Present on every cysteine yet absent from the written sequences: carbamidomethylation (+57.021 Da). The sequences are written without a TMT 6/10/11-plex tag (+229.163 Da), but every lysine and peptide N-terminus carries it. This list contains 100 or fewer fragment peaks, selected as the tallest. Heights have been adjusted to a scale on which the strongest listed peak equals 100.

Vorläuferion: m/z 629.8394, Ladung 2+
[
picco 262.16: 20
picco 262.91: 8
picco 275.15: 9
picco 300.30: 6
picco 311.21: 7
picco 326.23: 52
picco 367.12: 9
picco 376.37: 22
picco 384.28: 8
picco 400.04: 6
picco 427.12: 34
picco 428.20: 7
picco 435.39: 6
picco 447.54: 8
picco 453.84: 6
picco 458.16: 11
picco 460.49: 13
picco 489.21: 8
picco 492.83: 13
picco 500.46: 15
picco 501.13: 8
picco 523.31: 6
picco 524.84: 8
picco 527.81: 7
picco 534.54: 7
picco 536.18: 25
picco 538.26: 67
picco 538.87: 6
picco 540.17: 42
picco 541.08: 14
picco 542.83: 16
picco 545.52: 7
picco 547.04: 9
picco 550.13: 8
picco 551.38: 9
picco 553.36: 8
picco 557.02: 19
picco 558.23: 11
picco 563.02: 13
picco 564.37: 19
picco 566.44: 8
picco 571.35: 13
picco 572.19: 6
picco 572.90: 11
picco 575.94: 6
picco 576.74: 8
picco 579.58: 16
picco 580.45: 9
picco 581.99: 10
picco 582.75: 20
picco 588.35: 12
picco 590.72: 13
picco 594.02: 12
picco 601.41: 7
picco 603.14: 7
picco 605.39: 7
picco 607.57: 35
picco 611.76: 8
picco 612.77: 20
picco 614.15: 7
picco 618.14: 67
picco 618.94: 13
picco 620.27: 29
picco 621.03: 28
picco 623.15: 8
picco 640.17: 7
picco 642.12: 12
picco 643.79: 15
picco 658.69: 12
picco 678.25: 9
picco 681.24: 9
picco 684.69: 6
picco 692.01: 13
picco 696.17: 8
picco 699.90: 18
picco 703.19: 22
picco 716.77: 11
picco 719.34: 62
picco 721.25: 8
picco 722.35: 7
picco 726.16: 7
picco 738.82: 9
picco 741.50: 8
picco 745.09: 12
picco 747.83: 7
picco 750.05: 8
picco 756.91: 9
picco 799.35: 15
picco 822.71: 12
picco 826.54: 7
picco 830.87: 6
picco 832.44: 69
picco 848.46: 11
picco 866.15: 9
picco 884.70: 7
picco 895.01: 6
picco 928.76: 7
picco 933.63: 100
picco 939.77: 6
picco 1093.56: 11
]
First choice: YGLGVLTCF, probability 99%
Precursor mass error: +1.0 ppm | Explained intensity: 29% | Observed mass: 1257.664 Da | Order not shown by the fragments: Y1-L3
Peak identities:
mz,ion
326.23,y2 +CF
427.12,y3 +T
540.17,y4 +L
696.17,y6 +GV
620.27,b4
719.34,b5 +V
832.44,b6 +L
933.63,b7 +T
1093.56,b8 +C
678.25,y6-H2O
428.20,y3 iso1
541.08,y4 iso1

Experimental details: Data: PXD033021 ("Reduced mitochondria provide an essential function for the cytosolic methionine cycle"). Taxon: Paratrimastix pyriformis. Conditions of this sample: material: cells; tmt channels: differential centrifugation subcellular fractions (LOPIT). Enzyme used for proteolysis: trypsin. Instrument and fragmentation method: Orbitrap Fusion, CID. Low-resolution MS/MS; allow 0.5 m/z on fragment masses.